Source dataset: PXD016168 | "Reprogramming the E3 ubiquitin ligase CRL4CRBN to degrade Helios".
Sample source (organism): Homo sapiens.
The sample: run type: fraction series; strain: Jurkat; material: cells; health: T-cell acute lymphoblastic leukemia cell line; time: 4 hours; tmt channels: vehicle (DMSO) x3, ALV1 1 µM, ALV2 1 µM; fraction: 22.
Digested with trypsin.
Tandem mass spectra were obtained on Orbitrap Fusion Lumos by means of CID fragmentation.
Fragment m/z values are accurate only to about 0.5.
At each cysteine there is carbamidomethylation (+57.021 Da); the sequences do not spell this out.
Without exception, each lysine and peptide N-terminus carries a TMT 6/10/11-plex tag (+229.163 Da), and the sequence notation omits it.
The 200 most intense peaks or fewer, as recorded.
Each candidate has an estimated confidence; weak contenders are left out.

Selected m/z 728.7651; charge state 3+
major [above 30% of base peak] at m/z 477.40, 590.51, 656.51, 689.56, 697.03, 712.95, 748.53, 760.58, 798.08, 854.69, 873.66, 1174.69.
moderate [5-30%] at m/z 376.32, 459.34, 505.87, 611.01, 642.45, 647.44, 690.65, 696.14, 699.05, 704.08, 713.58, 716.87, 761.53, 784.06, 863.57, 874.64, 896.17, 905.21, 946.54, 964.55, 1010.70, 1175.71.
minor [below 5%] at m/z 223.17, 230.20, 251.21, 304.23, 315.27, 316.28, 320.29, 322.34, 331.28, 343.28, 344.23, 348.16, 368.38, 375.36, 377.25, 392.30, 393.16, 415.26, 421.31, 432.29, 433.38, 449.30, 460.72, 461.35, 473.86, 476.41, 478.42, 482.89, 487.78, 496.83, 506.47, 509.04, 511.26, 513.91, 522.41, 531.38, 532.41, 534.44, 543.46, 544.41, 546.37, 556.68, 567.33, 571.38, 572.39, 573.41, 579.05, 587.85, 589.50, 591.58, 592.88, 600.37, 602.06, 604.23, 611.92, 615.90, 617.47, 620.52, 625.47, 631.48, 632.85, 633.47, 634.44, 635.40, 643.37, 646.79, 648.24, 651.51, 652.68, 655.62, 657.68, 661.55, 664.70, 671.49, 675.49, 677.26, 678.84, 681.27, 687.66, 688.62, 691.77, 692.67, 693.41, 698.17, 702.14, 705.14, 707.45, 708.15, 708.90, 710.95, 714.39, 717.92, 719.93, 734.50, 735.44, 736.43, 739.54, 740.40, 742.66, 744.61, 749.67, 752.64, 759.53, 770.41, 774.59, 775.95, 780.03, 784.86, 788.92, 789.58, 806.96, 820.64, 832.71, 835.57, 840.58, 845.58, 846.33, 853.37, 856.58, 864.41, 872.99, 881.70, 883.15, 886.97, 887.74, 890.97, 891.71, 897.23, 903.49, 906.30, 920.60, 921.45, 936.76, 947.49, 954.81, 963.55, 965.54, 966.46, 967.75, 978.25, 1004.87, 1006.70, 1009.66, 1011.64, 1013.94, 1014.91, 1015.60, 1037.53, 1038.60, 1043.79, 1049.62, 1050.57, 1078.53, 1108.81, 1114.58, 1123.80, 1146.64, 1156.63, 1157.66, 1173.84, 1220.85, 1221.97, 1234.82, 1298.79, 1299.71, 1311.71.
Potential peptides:
1) NDLYQTPLHLAVITK - 0.99
Chemical formula: C95[13C]8H168N22[15N]2O27
Intensity explained: 72%
Bond coverage: 12 of 14
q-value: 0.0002
Source protein: Nuclear factor NF-kappa-B p105 subunit (NFKB1, P19838)
Position in protein: 579-593
Annotation: 376.32 [y1]; 377.25 [y1 isotope]; 459.34 [b2]; 477.40 [y2]; 478.42 [y2 isotope]; 505.87 [y7 2+]; 522.41 [b7-H2O 2+]; 572.39 [b3]; 573.41 [b3 isotope]; 590.51 [y3]; 591.58 [y3 isotope]; 611.01 [y9 2+]; 647.44 [b9-H2O 2+]; 656.51 [b9 2+]; 661.55 [y10 2+]; 689.56 [y4]; 690.65 [y4 isotope]; 712.95 [b10 2+]; 735.44 [b4]; 736.43 [b4 isotope]; 739.54 [b11-H2O 2+]; 748.53 [b11 2+]; 760.58 [y5]; 761.53 [y5 isotope]; 798.08 [b12 2+]; 854.69 [b13 2+]; 863.57 [b5 or y13 2+]; 873.66 [y6]; 874.64 [y6 isotope]; 896.17 [b14-H2O 2+]; 905.21 [b14 2+]; 946.54 [b6-H2O]; 947.49 [b6-H2O isotope]; 964.55 [b6]; 965.54 [b6 isotope]; 1010.70 [y7]; 1011.64 [y7 isotope]; 1174.69 [b8]; 1175.71 [b8 isotope]; 1220.85 [y9]; 1221.97 [y9 isotope]